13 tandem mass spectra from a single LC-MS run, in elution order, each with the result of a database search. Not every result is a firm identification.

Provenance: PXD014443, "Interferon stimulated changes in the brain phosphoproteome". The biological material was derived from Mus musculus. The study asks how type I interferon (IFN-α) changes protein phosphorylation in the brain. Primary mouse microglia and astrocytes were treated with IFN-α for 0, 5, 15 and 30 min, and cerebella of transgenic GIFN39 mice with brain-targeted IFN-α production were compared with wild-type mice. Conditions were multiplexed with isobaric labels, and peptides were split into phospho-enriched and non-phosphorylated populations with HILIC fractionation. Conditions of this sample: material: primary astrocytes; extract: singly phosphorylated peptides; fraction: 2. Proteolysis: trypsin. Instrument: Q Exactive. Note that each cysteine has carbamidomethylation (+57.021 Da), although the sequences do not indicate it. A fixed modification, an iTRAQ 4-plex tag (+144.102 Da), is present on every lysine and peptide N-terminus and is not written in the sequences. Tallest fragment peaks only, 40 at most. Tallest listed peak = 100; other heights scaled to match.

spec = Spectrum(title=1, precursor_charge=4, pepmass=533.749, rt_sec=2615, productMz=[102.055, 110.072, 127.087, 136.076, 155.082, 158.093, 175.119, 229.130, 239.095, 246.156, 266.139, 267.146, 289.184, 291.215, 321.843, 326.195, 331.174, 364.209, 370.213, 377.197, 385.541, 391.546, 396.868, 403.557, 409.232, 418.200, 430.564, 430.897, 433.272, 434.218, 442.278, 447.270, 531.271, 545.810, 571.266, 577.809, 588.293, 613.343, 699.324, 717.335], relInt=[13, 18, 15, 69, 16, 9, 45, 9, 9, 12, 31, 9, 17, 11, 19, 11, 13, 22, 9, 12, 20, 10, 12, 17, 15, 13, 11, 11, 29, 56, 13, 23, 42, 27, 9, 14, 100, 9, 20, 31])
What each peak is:
175.119 y1
246.156 y2
377.197 y3
434.218 y4
531.271 y5
266.139 y5(2+)
588.293 y6
717.335 y7
331.174 b6(3+)
418.200 b8(3+)
158.093 y1-17
229.130 y2-17
571.266 y6-17
699.324 y7-18
447.270 b6-98(2+)
577.809 b8-98(2+)
127.087 internal GP-28
155.082 internal GP
102.055 imm E
110.072 imm H
136.076 imm Y
Matches:
#1 RGS(+79.97)KGHM(+15.99)NYEGPGMAR: 99%
Monoisotopic mass: 2130.9696 Da | Share of listed intensity explained: 67% | Species: Mus musculus | Order not shown by the fragments: R1-H6, M7-N8

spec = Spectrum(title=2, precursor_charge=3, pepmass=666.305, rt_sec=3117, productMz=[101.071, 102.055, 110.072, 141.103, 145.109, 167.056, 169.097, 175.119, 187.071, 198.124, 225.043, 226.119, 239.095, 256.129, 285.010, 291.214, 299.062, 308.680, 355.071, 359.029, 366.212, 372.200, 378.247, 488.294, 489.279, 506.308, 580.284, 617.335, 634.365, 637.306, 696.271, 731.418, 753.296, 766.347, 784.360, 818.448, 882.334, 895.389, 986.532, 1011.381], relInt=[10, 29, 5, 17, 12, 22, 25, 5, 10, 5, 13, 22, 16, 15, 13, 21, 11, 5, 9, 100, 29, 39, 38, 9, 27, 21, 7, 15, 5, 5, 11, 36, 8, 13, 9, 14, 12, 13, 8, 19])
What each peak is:
291.214 y1
378.247 y2
506.308 y3
634.365 y4
731.418 y5
366.212 y5(2+)
818.448 y6
986.532 y8
696.271 b5
753.296 b6
882.334 b7
1011.381 b8
488.294 y3-18
489.279 y3-17
617.335 y4-17
308.680 y4-18(2+)
372.200 b3-98
784.360 b7-98
141.103 internal PA-28
169.097 internal PA
187.071 internal EG
198.124 internal PQ-28
226.119 internal PQ
256.129 internal PAS
101.071 imm Q
102.055 imm E
145.109 intact tag
Matches:
#1 ASS(+79.97)PEGEEPASPQQSK: 85%
#2 AS(+79.97)SPEGEEPASPQQSK: 15%
The fragments leave the site open.
Monoisotopic mass: 1995.9030 Da | Share of listed intensity explained: 67% | Species: Mus musculus | Order not shown by the fragments: A1-E5, P9-A10

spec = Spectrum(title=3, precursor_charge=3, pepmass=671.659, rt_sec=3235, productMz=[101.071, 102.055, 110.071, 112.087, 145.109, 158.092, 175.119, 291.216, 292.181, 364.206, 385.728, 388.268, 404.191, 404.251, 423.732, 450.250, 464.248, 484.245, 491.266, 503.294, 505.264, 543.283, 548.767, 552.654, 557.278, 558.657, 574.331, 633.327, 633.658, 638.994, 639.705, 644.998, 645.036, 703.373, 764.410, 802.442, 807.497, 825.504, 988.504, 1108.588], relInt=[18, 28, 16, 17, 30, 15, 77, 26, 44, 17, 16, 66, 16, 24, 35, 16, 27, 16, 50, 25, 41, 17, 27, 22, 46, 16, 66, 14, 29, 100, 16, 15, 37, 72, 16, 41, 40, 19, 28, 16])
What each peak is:
175.119 y1
503.294 y4
574.331 y5
703.373 y6
802.442 y7
988.504 y9
158.092 y1-17
292.181 b4-98(2+)
364.206 b6-98(2+)
404.191 b6-18(2+)
464.248 b8-98(2+)
557.278 b10-98(2+)
638.994 precursor-98(3+)
101.071 imm Q
102.055 imm E
112.087 imm R-17
145.109 intact tag
Matches:
#1 RRGS(+79.97)GSAEGEVEASQLR: 90%
#2 RRGSGS(+79.97)AEGEVEASQLR: 10%
The fragments leave the site open.
Monoisotopic mass: 2011.9558 Da | Share of listed intensity explained: 53% | Species: Mus musculus | Order not shown by the fragments: R1-E8, G9-E10, S14-L16

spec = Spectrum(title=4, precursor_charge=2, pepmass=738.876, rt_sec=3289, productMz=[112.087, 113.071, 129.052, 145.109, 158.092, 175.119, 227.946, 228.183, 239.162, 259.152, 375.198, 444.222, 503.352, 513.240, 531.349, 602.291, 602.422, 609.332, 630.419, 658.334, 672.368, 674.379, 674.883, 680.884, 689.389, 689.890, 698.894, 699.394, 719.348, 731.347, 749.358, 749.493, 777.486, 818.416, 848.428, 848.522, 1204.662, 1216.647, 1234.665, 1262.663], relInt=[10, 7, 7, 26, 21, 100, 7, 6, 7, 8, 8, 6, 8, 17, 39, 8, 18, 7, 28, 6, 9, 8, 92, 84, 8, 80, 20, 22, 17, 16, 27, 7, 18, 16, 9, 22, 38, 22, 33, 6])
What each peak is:
175.119 y1
375.198 y3
259.152 b1
531.349 b2
630.419 b3
777.486 b4
848.522 b5
158.092 y1-17
444.222 y4-98
602.291 y6-98
749.358 y7-98
848.428 y8-98
1204.662 b9-98
503.352 a2
602.422 a3
749.493 a4
689.890 precursor-98(2+)
112.087 imm R-17
145.109 intact tag
Matches:
#1 NKVFASS(+79.97)AER: 95%
Monoisotopic mass: 1475.7377 Da | Share of listed intensity explained: 53% | Species: Mus musculus | Order not shown by the fragments: S6-S7, A8-E9

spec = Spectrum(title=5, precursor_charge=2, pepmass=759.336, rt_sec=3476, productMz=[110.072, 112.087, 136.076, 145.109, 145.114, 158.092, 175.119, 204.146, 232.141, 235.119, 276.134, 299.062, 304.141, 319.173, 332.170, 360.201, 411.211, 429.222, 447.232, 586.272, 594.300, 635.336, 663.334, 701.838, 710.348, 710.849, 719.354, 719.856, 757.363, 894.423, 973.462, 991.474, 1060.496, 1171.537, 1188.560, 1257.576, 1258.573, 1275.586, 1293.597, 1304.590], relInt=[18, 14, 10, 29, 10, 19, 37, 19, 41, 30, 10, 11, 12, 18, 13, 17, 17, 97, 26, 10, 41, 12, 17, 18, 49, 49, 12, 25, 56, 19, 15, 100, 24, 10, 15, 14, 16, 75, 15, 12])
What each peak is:
175.119 y1
319.173 y3
447.232 y4
594.300 y5
757.363 y6
894.423 y7
991.474 y8
232.141 b1
360.201 b2
158.092 y1-17
1060.496 y9-98
429.222 b3-98
663.334 b5-98
332.170 b5-98(2+)
973.462 b7-98
1188.560 b9-98
204.146 a1
710.348 precursor-98(2+)
235.119 internal PH
276.134 internal FQ
110.072 imm H
112.087 imm R-17
136.076 imm Y
145.109 intact tag
710.849 precursor-98(2+) iso1
Matches:
#1 SQS(+79.97)PHYFQSGR: 99%
Monoisotopic mass: 1516.6582 Da | Share of listed intensity explained: 74% | Species: Mus musculus | Order not shown by the fragments: S9-G10

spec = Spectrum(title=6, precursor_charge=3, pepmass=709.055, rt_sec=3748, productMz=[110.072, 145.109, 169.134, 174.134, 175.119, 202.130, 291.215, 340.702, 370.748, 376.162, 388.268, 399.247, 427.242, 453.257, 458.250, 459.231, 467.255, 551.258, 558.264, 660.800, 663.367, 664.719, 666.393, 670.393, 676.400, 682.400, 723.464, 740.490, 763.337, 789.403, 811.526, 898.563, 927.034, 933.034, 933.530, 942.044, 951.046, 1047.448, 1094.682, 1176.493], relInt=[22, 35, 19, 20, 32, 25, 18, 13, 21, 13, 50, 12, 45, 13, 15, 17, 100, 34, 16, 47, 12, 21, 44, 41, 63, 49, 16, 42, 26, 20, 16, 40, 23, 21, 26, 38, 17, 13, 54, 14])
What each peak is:
291.215 y1
388.268 y2
740.490 y5
370.748 y5(2+)
811.526 y6
898.563 y7
1094.682 y9
202.130 b1
427.242 b3
340.702 b5(2+)
723.464 y5-17
663.367 b5-17
467.255 b8-98(2+)
174.134 a1
399.247 a3
676.400 precursor-98(3+)
145.109 intact tag
Matches:
#1 GPQPRPSS(+79.97)PVSAPVRPK: 95%
Monoisotopic mass: 2124.1449 Da | Share of listed intensity explained: 50% | Species: Mus musculus | Order not shown by the fragments: P2-Q3, P4-R5, P6-S8, P9-V10, P13-R15

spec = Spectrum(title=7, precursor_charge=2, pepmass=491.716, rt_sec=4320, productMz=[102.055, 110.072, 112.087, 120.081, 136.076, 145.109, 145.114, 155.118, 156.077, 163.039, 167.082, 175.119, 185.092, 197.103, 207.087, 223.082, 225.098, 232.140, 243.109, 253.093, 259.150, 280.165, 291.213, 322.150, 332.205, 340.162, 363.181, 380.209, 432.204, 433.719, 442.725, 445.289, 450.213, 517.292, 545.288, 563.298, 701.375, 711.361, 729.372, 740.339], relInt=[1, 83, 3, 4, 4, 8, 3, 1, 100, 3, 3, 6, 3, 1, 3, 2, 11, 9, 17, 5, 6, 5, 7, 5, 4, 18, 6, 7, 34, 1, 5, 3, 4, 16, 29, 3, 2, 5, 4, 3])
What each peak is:
156.077 y1
243.109 y2
340.162 y3
232.140 b1
363.181 b2
225.098 y2-18
322.150 y3-18
432.204 b3-98
545.288 b4-98
729.372 b6-98
442.725 precursor-98(2+)
167.082 internal PS-18
185.092 internal PS
110.072 imm H
145.109 intact tag
Matches:
#1 SMS(+79.97)LPSH: 95%
#2 SMSLPS(+79.97)H: 5%
The fragments leave the site open.
Monoisotopic mass: 981.4113 Da | Share of listed intensity explained: 77% | Species: Mus musculus | Order not shown by the fragments: S3-L4

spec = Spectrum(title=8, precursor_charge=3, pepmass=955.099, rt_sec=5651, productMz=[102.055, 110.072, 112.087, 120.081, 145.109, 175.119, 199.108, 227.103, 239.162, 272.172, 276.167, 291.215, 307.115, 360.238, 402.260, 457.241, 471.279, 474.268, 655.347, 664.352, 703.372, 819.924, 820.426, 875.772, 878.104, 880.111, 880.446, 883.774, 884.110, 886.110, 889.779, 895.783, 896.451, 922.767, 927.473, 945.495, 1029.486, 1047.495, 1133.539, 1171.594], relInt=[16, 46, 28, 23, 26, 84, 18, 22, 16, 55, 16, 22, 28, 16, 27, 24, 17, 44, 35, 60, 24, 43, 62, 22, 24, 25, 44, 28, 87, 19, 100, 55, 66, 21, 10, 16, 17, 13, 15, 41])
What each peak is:
175.119 y1
276.167 y2
474.268 y4
703.372 y7
945.495 y9
1171.594 y11
664.352 y12(2+)
819.924 y15(2+)
402.260 b2
457.241 y4-17
655.347 y12-18(2+)
471.279 b3-98
102.055 imm E
112.087 imm R-17
145.109 intact tag
820.426 y15(2+) iso1
Matches:
#1 TRS(+79.97)WESSS(+79.97)PVDRPELEAASPTTR: 50%
#2 TRSWES(+79.97)SS(+79.97)PVDRPELEAASPTTR: 20%
#3 TRSWESS(+79.97)S(+79.97)PVDRPELEAASPTTR: 5%
#4 something else: 25%
The fragments leave the site open.

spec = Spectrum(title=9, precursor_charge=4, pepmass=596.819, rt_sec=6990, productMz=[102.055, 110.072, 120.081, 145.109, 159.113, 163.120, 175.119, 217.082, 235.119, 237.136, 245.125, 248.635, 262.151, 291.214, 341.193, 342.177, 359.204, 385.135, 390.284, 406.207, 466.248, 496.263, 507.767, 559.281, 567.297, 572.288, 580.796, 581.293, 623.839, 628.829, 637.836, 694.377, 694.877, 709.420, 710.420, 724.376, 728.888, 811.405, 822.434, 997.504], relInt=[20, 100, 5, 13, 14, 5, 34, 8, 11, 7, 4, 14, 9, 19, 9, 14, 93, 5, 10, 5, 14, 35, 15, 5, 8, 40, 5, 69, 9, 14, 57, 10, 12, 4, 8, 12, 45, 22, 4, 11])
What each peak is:
175.119 y1
262.151 y2
359.204 y3
496.263 y4
248.635 y4(2+)
724.376 y6
811.405 y7
406.207 y7(2+)
997.504 y9
466.248 b5(2+)
581.293 b7(2+)
637.836 b8(2+)
694.377 b9(2+)
245.125 y2-17
341.193 y3-18
342.177 y3-17
507.767 b6-18(2+)
572.288 b7-18(2+)
628.829 b8-18(2+)
728.888 b10-18(2+)
822.434 b12-17(2+)
217.082 internal SE
235.119 internal HP
237.136 internal VH
102.055 imm E
110.072 imm H
145.109 intact tag
694.877 b9(2+) iso1
Matches:
#1 TGY(+79.97)IKTELISVSEVHPSR: 95%
Monoisotopic mass: 2383.2392 Da | Share of listed intensity explained: 88% | Species: Mus musculus | Order not shown by the fragments: T1-K5, T6-E7, S10-V11, E13-V14

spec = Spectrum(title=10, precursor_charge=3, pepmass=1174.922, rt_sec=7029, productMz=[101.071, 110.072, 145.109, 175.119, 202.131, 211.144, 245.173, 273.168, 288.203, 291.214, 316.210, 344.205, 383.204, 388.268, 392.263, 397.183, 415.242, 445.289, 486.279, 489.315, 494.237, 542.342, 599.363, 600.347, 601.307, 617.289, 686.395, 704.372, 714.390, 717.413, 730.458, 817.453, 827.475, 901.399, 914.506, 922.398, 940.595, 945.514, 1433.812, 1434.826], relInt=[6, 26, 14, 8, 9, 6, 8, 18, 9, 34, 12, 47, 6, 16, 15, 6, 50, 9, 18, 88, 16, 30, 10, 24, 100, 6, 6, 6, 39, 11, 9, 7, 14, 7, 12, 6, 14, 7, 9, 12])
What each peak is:
291.214 y1
392.263 y2
489.315 y3
730.458 y5
940.595 y7
1433.812 y13
717.413 y13(2+)
202.131 b1
273.168 b2
344.205 b3
415.242 b4
486.279 b5
601.307 b6
714.390 b7
827.475 b8
914.506 b9
599.363 y4-18
600.347 y4-17
922.398 b18-17(2+)
245.173 a2
316.210 a3
686.395 a7
211.144 internal PL
397.183 internal PGGGQ
494.237 internal PPGGGQ
101.071 imm Q
110.072 imm H
145.109 intact tag
1434.826 y13 iso1
Matches:
#1 GAAAADLLSSS(+79.97)PESQHGGTQPPGGGQPLLQPTK: 60%
#2 GAAAADLLSS(+79.97)SPESQHGGTQPPGGGQPLLQPTK: 10%
#3 GAAAADLLSSSPES(+79.97)QHGGTQPPGGGQPLLQPTK: 10%
#4 GAAAADLLSSSPESQHGGT(+79.97)QPPGGGQPLLQPTK: 5%
The fragments leave the site open.
Species: Mus musculus

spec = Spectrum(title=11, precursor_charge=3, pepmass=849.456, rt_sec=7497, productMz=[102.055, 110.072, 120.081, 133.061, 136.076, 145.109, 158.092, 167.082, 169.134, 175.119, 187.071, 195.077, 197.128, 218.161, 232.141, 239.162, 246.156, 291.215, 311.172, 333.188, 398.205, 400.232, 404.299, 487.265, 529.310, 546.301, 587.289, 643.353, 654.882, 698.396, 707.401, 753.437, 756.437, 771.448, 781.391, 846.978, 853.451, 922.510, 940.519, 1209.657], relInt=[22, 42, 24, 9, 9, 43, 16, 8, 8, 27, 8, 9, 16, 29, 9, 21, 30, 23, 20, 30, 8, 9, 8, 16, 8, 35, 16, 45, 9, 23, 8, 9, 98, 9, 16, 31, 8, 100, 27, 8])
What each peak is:
175.119 y1
232.141 y2
546.301 y6
246.156 b1
333.188 b2
529.310 b4
643.353 b5
756.437 b6
707.401 b11(2+)
158.092 y1-17
922.510 y10-98
1209.657 y13-98
654.882 b10-18(2+)
698.396 b11-18(2+)
846.978 b14-98(2+)
218.161 a1
169.134 internal PV-28
197.128 internal PV
311.172 internal PVN
398.205 internal SPVN
771.448 internal PNKSSI
145.109 intact tag
Matches:
#1 TSPVNLPNKSSIPS(+79.97)PIGGSLGR: 45%
#2 TSPVNLPNKS(+79.97)SIPSPIGGSLGR: 40%
#3 TSPVNLPNKSS(+79.97)IPSPIGGSLGR: 10%
The fragments leave the site open.
Species: Mus musculus

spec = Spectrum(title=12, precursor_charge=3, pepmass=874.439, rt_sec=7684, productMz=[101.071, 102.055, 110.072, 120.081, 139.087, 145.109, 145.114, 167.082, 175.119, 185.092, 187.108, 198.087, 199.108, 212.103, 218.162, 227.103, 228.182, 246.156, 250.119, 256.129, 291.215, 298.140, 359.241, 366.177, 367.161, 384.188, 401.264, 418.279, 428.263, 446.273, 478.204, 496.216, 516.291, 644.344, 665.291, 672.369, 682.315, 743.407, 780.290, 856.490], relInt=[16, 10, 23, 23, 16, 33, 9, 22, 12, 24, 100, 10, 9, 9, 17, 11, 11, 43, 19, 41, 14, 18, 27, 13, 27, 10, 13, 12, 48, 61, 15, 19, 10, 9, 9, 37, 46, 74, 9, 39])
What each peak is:
187.108 y2
780.290 y8
246.156 b1
359.241 b2
446.273 b3
672.369 b5
743.407 b6
856.490 b7
256.129 y3-98
384.188 y4-98
682.315 y8-98
428.263 b3-18
218.162 a1
418.279 a3
167.082 internal SP-18
185.092 internal SP
199.108 internal PE-28
212.103 internal PGG
227.103 internal PE
298.140 internal PEA
401.264 internal KQ
516.291 internal QDK
644.344 internal QQDK
101.071 imm Q
102.055 imm E
145.109 intact tag
Matches:
#1 TISPEALLTQQDKQPGGSQS(+79.97)PA: 85%
#2 something else: 15%
Monoisotopic mass: 2620.2989 Da | Share of listed intensity explained: 77% | Species: Mus musculus | Order not shown by the fragments: P4-E5, L8-Q14, P15-S20, P21-A22

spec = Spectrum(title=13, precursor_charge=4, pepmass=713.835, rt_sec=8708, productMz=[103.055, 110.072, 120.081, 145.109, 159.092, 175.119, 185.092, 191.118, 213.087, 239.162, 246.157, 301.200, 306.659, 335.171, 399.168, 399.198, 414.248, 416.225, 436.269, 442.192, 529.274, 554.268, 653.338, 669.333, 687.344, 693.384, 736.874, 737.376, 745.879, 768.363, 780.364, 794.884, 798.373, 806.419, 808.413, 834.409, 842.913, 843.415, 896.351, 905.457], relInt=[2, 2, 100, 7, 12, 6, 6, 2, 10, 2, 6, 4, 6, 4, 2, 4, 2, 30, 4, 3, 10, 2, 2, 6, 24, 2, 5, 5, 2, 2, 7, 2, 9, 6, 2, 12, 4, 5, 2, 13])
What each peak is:
175.119 y1
416.225 y4
896.351 y8
246.157 b1
414.248 b3
529.274 b4
687.344 b6
834.409 b7
905.457 b8
399.198 y4-17
798.373 y8-98
745.879 y12-98(2+)
669.333 b6-18
806.419 a7
185.092 internal PD-28
213.087 internal PD
399.168 internal PDW
436.269 internal YK
442.192 internal PADTG
693.384 internal WAYK
120.081 imm F
159.092 imm W
145.109 intact tag
Matches:
#1 TPADTGFAFPDWAYKPESS(+79.97)PGSR: 75%
#2 TPADTGFAFPDWAYKPES(+79.97)SPGSR: 15%
The fragments leave the site open.
Species: Mus musculus